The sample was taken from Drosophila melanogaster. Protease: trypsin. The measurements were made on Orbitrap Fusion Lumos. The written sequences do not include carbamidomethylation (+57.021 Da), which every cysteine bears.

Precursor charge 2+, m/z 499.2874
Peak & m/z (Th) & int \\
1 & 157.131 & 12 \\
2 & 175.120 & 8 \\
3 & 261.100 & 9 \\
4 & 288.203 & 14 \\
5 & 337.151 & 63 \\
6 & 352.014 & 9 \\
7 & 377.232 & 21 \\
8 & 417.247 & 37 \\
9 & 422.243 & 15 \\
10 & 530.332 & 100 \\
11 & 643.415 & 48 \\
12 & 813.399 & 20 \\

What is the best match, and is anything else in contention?
EPQIIELR
How sure: 99%
Other candidates: none

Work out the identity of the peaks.
m/z 175.120: y1
m/z 288.203: y2
m/z 337.151: b3-H2O
m/z 377.232: y6-H2O^2+
m/z 417.247: y3
m/z 530.332: y4
m/z 643.415: y5

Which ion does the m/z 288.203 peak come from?
The peak at m/z 288.203 belongs to y2, i.e. the last 2 residues (LR), charge 1+.